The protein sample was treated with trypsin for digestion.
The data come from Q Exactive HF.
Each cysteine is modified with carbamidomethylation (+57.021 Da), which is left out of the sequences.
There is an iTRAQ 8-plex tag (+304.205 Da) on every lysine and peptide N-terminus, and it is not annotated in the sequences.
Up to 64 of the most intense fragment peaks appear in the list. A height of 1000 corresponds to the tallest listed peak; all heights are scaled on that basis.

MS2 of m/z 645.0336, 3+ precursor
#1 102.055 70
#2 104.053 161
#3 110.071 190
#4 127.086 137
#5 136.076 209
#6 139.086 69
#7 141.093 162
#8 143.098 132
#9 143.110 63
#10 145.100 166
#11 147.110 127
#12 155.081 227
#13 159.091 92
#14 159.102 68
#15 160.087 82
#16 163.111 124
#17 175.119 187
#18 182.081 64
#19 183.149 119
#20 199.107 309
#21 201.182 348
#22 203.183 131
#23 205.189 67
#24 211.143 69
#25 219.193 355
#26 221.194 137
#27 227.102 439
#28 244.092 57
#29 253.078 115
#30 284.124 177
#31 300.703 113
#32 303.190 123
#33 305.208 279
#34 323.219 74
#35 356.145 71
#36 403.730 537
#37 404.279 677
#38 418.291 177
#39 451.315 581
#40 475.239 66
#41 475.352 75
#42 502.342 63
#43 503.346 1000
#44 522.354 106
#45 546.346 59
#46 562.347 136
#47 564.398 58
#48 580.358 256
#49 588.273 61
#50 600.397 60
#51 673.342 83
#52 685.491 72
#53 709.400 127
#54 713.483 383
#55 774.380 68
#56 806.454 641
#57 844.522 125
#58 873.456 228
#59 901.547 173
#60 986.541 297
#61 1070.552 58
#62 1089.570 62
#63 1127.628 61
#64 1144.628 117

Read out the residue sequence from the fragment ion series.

The uncharged mass of the precursor at m/z 645.0336 (3+) is 1932.079 Da.

y series, read from the C-terminus, beginning at water plus a proton (19.018):
y1 451.315: +432.297 = K(+304.21)
y2 580.358: +129.043 = E
y3 709.400: +129.042 = E
y4 806.454: +97.054 = P
y ion 1089.570: +283.116 = a gap that could be P + W
From the final y ion to the full peptide (MH+): 843.52 = a stretch that the mass alone does not identify

b series, read from the N-terminus, starting from a proton (1.007):
b1 404.279: +403.272 = V with the terminal +304.21
b2 503.346: +99.067 = V
b3 600.397: +97.051 = P
b4 713.483: +113.086 = L/I
b5 844.522: +131.039 = M
b6 901.547: +57.025 = G

b 901.547 plus y 806.454 differs from the neutral mass plus two protons by 226.09 = a gap that could be E + P

From these steps alone: VVPLMG[226.09]PEEK. L = Leu or Ile.

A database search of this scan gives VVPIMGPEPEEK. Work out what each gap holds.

226.09: PE, 226.095 by calculation
Its calculated mass is 1932.085 Da, and the precursor gives 1932.079.

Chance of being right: 0.99
Peak assignments: 503.346 b2; 404.279 b1; 806.454 y4; 451.315 y1; 403.730 y4++; 227.102 internal PE; 713.483 b4; 199.107 internal PE-CO; 580.358 y2; 155.081 internal GP; 284.124 internal GPE; 901.547 b6; 104.053 M immonium; 127.086 internal GP-CO; 562.347 y2-H2O; 709.400 y3; 844.522 b5; 183.149 internal PI-CO; 475.352 a2; 685.491 a4; 356.145 internal EPE; 102.055 E immonium; 211.143 internal PI; 1089.570 y7; 600.397 b3